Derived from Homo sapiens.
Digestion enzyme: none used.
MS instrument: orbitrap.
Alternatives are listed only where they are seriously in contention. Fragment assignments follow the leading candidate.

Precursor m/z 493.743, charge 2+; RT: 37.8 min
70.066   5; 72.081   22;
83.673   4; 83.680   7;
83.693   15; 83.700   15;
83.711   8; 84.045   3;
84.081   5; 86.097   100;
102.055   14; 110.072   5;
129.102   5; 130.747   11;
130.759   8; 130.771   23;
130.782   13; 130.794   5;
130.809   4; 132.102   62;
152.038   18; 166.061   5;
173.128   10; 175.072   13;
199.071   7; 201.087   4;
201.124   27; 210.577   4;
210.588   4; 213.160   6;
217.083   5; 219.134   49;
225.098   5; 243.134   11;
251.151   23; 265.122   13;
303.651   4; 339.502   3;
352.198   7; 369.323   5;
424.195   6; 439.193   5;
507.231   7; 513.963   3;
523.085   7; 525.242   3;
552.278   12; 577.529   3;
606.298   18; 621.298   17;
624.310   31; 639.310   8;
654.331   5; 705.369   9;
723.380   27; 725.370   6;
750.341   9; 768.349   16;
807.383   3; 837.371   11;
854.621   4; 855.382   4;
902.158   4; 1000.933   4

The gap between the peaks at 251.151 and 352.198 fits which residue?
The distance between the peaks is 101.047, which fits the residue mass of threonine (T), 101.048.

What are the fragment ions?
132.102 y1 | 219.134 y2 | 251.151 b2 | 352.198 b3 | 552.278 b5 | 639.310 b6 | 768.349 b7 | 855.382 b8 | 201.124 y2-H2O | 621.298 b6-H2O | 750.341 b7-H2O | 837.371 b8-H2O | 199.071 internal-SE-H2O | 201.087 internal-EA | 217.083 internal-SE | 439.193 internal-HTEA | 84.045 imm(E-H2O) | 86.097 imm(L/I) | 102.055 imm(E) | 110.072 imm(H)

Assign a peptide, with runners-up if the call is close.
- IHTEASESL (almost certain)

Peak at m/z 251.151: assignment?
m/z 251.151 is due to b2, that is, the first 2 residues (IH), charge 1+.